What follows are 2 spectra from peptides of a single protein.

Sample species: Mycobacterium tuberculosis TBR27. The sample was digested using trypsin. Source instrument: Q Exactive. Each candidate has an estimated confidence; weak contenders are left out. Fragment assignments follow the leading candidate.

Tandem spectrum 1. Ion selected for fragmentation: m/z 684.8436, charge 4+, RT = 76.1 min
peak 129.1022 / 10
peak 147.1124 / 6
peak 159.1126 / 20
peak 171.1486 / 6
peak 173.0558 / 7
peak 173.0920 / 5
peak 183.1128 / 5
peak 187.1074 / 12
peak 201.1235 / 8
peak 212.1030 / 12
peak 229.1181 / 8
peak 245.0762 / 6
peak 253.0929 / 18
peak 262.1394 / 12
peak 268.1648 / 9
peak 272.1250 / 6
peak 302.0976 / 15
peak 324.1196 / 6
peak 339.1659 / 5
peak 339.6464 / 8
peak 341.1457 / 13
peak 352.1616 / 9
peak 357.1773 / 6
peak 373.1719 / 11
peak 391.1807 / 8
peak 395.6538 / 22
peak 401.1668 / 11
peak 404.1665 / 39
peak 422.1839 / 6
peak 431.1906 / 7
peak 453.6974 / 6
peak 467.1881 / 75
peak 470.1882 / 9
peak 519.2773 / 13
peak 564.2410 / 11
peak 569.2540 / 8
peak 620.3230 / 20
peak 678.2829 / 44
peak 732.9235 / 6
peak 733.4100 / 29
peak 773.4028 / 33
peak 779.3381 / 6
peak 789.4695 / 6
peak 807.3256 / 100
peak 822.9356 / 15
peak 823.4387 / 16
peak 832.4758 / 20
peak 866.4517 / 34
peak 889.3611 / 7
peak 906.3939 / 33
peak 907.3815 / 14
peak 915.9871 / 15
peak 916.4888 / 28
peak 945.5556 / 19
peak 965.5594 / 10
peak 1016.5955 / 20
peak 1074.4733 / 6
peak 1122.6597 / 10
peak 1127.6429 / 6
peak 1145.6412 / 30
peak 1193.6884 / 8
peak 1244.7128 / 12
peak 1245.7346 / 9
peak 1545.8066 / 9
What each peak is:
| m/z | ion |
|---|---|
| 147.1124 | y1 +K |
| 262.1394 | y2 +D |
| 391.1807 | y3 +E |
| 519.2773 | y4 +K |
| 620.3230 | y5 +T |
| 733.4100 | y6 +L |
| 832.4758 | y7 +V |
| 945.5556 | y8 +L |
| 1016.5955 | y9 +A |
| 1145.6412 | y10 +E |
| 1244.7128 | y11 +V |
| 1545.8066 | y14 +GDE |
| 773.4028 | y14^2+ |
| 822.9356 | y15^2+ +V |
| 866.4517 | y16^2+ +S |
| 915.9871 | y17^2+ +V |
| 253.0929 | b2 +HD |
| 352.1616 | b3 +V |
| 467.1881 | b4 +D |
| 564.2410 | b5 +P |
| 678.2829 | b6 +N |
| 339.6464 | b6^2+ |
| 807.3256 | b7 +E |
| 404.1665 | b7^2+ |
| 906.3939 | b8 +V |
| 453.6974 | b8^2+ |
| 129.1022 | y1-H2O |
| 373.1719 | y3-H2O |
| 395.6538 | b7-NH3^2+ |
| 889.3611 | b8-NH3 |
| 1074.4733 | b10-H2O |
| 779.3381 | a7 |
| 159.1126 | int(VS-CO) |
| 173.0558 | int(GD) |
| 187.1074 | int(VS) |
| 201.1235 | int(EV-CO) |
| 212.1030 | int(PN) |
| 229.1181 | int(EV) |
| 245.0762 | int(DE) |
| 272.1250 | int(VGD) |
| 302.0976 | int(GDE) |
| 341.1457 | int(PNE) |
| 401.1668 | int(VGDE) |
| 823.4387 | y15^2+ isotope |
| 916.4888 | y17^2+ isotope |
| 1245.7346 | y11 isotope |
Proposed peptides:
1) HDVDPNEVVSVGDEVEALVLTKEDK | 0.99

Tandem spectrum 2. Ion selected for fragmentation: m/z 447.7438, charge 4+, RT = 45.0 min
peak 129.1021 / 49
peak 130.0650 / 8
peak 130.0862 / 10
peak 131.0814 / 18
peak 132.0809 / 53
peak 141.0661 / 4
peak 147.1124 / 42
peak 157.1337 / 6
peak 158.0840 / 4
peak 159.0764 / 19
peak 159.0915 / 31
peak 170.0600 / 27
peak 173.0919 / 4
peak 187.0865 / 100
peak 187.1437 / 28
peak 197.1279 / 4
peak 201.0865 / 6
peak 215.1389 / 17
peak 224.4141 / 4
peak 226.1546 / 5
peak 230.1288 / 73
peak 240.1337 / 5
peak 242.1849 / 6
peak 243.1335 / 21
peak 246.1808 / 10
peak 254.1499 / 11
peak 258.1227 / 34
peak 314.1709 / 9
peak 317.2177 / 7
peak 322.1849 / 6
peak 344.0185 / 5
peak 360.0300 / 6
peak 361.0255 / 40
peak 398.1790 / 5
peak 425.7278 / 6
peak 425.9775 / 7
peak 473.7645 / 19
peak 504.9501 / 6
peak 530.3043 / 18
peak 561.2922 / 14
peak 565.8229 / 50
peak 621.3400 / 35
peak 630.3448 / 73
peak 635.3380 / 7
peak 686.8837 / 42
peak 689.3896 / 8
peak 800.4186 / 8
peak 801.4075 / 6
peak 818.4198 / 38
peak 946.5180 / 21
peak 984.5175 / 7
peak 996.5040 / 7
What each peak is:
| m/z | ion |
|---|---|
| 147.1124 | y1 +K |
| 246.1808 | y2 +V |
| 317.2177 | y3 +A |
| 561.2922 | y5 +DE |
| 818.4198 | y7 +EK |
| 946.5180 | y8 +K |
| 473.7645 | y8^2+ |
| 530.3043 | y9^2+ +L |
| 565.8229 | y10^2+ +A |
| 630.3448 | y11^2+ +E |
| 686.8837 | y12^2+ +I |
| 258.1227 | b2 +AW |
| 129.1021 | y1-H2O |
| 130.0862 | y1-NH3 |
| 800.4186 | y7-H2O |
| 621.3400 | y11-H2O^2+ |
| 398.1790 | b4-H2O |
| 230.1288 | a2 |
| 131.0814 | int(GT-CO) |
| 141.0661 | int(GT-H2O) |
| 159.0764 | int(GT) |
| 173.0919 | int(EA-CO) |
| 187.1437 | int(TI-CO) |
| 197.1279 | int(TI-H2O) |
| 201.0865 | int(EA) |
| 215.1389 | int(TI) |
| 242.1849 | int(LK) |
| 243.1335 | int(IE) |
| 314.1709 | int(IEA) |
| 159.0915 | Imm-W |
Proposed peptides:
1) AWGTIEALKEKDEAVK | 0.99

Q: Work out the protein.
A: Small ribosomal subunit protein bS1 (rpsA, P9WH43).

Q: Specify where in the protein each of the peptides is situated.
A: HDVDPNEVVSVGDEVEALVLTKEDK (72-96), AWGTIEALKEKDEAVK (112-127).

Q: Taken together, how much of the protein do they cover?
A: They account for 41 of the protein's 481 residues (9%).